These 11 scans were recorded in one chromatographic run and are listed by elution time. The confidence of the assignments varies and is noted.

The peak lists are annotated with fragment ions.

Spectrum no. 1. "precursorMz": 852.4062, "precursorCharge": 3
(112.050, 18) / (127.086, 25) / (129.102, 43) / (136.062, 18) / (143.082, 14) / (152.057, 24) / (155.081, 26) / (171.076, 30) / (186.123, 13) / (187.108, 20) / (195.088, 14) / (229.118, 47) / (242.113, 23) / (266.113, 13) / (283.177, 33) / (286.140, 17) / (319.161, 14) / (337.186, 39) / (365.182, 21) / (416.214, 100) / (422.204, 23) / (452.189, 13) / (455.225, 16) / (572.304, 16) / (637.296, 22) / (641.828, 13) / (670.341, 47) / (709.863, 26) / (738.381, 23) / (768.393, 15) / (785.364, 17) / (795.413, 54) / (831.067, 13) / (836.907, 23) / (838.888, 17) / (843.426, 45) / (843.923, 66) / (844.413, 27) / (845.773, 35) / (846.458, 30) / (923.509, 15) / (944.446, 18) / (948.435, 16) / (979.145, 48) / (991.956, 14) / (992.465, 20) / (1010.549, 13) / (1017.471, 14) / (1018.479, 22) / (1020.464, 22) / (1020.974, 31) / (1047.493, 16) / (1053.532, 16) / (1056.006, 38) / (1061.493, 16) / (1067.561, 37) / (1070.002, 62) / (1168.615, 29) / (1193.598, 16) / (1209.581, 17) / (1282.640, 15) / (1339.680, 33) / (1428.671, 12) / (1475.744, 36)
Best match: unknown
Precursor neutral mass: 2554.197 Da

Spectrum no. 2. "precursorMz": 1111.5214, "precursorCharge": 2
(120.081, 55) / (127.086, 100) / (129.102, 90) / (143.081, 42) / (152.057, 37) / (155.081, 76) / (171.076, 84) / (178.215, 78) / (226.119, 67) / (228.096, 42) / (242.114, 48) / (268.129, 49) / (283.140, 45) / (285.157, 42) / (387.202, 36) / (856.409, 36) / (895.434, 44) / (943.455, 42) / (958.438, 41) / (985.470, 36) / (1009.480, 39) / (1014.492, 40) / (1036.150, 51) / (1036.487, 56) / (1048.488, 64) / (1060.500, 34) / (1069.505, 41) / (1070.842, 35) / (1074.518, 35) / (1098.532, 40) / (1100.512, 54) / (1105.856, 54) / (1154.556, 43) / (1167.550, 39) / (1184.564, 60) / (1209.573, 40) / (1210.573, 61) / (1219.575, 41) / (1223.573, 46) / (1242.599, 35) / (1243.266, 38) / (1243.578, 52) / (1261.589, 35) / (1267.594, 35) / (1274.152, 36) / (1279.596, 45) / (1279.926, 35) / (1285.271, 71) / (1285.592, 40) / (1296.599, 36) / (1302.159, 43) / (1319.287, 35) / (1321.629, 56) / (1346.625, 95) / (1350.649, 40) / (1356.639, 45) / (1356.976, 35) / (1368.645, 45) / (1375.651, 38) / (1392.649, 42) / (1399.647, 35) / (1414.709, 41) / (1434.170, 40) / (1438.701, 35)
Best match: unassigned
Precursor neutral mass: 2221.028 Da

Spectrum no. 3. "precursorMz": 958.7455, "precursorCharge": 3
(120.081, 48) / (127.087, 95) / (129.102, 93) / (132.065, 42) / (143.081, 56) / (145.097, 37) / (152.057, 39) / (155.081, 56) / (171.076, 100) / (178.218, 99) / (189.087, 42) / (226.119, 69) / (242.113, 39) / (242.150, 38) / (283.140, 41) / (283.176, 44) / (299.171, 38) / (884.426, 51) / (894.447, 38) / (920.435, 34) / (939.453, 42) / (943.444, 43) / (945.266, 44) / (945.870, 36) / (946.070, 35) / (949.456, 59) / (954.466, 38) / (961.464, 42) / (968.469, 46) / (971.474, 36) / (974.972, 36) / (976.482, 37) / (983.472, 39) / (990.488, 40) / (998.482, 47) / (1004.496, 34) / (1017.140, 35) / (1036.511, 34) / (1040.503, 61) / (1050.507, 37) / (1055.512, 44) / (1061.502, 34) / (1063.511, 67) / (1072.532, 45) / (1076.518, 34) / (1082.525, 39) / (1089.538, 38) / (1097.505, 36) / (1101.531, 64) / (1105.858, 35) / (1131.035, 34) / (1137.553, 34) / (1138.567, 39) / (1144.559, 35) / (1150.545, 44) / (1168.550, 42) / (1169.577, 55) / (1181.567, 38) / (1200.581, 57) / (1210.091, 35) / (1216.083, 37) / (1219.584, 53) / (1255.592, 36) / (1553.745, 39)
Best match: no confident match
Precursor neutral mass: 2873.215 Da

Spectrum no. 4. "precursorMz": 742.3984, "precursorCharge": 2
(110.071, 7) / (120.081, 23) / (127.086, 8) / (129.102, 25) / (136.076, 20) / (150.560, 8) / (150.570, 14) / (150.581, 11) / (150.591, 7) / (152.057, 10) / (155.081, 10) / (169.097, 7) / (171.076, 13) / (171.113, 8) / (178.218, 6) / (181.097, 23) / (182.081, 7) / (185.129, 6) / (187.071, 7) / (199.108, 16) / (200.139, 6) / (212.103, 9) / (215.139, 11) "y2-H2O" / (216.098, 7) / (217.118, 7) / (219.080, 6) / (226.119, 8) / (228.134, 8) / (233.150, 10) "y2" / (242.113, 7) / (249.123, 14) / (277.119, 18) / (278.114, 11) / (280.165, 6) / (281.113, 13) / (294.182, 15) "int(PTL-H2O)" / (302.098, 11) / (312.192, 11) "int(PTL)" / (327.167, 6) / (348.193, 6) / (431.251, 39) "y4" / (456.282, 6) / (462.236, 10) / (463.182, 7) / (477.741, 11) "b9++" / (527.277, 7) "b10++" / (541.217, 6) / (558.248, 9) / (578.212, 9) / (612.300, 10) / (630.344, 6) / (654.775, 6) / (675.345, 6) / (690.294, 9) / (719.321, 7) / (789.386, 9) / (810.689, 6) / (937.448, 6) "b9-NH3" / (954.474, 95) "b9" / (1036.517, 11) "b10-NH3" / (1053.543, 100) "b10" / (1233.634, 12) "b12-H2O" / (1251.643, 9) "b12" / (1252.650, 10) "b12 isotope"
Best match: NGANVRQVDVPTLT (weak, 60%)
Precursor neutral mass: 1482.782 Da

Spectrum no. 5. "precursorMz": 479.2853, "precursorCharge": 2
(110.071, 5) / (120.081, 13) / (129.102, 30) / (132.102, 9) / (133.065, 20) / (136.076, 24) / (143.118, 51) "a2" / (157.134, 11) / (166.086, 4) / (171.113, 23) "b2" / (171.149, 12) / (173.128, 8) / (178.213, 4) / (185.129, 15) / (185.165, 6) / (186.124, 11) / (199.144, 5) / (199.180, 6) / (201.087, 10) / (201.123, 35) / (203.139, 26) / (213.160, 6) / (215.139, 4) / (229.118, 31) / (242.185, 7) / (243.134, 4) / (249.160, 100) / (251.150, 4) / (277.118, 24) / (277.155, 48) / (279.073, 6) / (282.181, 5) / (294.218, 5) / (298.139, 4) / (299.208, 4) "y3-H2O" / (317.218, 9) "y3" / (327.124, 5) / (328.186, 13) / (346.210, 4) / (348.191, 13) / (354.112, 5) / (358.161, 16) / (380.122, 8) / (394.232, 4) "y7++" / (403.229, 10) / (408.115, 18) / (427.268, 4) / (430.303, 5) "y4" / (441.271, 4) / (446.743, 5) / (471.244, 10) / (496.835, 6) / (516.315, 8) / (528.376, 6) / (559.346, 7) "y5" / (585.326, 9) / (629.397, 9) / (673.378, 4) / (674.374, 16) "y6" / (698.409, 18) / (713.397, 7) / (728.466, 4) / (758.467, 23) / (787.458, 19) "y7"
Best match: AVLDELKVA (strong, 95%)
Calculated monoisotopic mass: 956.5542 Da
Precursor neutral mass: 956.556 Da

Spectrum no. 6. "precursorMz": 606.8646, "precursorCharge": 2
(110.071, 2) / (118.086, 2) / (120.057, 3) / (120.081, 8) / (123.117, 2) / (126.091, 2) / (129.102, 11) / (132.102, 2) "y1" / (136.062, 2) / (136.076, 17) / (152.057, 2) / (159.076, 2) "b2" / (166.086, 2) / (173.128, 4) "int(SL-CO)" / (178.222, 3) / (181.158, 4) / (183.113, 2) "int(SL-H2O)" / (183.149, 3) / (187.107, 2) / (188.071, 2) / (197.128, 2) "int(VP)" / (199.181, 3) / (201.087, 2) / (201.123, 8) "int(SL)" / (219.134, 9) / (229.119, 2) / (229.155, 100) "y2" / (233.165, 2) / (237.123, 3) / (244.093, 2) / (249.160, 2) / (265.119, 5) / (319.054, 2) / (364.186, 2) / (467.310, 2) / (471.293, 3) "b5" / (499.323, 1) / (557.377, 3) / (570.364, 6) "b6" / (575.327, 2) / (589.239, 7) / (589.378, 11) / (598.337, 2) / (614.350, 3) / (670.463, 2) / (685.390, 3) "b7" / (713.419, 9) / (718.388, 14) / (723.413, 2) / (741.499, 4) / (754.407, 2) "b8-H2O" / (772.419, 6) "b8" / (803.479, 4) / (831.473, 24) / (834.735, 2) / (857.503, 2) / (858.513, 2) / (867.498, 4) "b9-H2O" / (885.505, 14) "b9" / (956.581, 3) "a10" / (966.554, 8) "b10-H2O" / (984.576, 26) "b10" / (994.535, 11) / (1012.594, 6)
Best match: TGIKAVDSLVPI (very strong, 99%)
Calculated monoisotopic mass: 1211.7125 Da
Precursor neutral mass: 1211.715 Da

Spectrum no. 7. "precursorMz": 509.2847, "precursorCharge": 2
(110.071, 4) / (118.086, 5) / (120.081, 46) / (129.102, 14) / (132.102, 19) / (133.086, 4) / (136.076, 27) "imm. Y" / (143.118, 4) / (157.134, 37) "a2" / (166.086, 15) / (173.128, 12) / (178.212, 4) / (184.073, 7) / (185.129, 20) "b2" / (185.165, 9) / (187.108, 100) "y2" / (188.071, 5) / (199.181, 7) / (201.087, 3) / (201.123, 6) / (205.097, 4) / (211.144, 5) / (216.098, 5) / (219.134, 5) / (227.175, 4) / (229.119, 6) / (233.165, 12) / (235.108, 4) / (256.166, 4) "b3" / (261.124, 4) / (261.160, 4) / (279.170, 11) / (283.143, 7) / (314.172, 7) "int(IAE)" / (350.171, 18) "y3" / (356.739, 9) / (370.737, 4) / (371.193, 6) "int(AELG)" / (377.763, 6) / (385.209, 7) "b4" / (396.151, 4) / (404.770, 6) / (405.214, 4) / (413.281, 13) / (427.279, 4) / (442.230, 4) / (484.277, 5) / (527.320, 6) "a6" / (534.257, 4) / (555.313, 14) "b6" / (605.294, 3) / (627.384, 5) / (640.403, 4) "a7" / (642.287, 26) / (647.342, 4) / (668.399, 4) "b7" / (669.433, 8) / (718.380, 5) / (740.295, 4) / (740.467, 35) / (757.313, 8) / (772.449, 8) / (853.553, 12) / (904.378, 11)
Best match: AIAELGIYPA (strong, 90%)
Calculated monoisotopic mass: 1016.5542 Da
Precursor neutral mass: 1016.555 Da

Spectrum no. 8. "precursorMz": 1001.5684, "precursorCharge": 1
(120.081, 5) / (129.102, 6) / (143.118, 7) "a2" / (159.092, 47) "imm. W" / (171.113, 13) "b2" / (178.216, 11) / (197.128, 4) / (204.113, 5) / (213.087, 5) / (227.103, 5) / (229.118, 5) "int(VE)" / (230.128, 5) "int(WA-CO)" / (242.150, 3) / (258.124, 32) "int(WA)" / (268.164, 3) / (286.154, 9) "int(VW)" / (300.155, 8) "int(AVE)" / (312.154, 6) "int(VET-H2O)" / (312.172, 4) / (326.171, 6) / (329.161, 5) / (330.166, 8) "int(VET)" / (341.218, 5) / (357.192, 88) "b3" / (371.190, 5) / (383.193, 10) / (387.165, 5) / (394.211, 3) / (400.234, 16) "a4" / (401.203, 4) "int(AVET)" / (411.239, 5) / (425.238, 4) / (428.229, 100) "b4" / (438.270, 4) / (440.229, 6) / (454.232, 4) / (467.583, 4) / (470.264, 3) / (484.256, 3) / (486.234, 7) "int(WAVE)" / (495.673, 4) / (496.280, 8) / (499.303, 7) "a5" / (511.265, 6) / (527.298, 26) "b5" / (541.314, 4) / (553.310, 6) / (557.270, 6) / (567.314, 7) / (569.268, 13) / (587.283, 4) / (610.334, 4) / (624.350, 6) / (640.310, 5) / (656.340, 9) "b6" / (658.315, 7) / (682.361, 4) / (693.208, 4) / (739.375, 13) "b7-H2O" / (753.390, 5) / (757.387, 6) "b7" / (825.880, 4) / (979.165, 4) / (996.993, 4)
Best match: AVWAVETLI (strong, 90%)
Calculated monoisotopic mass: 1000.5593 Da
Precursor neutral mass: 1000.561 Da

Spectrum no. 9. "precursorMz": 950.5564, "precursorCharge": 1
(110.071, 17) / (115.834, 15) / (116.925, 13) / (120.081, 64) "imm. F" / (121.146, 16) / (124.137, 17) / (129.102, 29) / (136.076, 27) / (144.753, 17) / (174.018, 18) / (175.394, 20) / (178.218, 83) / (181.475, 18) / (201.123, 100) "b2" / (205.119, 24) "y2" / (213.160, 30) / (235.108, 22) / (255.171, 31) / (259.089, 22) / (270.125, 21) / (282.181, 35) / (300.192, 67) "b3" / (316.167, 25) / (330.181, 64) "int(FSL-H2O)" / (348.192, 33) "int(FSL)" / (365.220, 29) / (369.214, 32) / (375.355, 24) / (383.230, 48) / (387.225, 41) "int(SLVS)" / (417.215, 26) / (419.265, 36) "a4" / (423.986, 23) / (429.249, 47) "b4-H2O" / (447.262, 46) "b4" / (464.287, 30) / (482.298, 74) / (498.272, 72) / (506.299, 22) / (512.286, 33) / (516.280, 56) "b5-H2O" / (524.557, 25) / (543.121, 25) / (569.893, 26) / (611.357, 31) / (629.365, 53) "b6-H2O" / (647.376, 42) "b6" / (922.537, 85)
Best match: SLVFSLVSV (strong, 90%)
Calculated monoisotopic mass: 949.5484 Da
Precursor neutral mass: 949.549 Da

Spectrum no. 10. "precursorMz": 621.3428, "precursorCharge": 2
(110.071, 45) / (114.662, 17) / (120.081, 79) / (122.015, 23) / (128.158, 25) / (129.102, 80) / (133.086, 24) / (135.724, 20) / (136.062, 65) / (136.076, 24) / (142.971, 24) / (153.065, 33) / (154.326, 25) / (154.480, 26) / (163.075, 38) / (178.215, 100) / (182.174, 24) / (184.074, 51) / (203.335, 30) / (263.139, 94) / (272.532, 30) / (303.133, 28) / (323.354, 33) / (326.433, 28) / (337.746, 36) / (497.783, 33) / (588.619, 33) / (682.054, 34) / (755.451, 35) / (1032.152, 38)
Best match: no confident match
Precursor neutral mass: 1240.671 Da

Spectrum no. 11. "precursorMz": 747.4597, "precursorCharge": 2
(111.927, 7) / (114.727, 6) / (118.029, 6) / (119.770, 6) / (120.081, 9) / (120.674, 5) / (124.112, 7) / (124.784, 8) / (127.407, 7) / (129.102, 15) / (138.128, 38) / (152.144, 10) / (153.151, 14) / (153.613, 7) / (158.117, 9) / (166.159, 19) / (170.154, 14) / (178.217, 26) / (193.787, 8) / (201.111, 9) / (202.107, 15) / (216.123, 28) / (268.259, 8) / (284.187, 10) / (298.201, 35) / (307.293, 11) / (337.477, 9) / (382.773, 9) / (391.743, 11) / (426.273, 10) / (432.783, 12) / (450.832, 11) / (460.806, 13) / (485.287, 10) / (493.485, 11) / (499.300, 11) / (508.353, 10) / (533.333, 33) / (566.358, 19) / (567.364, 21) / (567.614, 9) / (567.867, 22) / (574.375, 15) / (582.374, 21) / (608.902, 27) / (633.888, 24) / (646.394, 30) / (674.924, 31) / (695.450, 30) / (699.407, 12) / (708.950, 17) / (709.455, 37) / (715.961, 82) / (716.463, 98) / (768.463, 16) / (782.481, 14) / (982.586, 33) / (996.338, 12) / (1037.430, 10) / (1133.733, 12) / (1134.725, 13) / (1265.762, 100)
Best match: no peptide assigned
Precursor neutral mass: 1492.905 Da

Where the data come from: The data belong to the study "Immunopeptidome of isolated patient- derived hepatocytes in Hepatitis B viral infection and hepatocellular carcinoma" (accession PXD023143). The material is from Homo sapiens. Was there a digestion step? No, the peptides were measured without protease treatment. Recorded with HCD fragmentation (instrument: Orbitrap Fusion Lumos).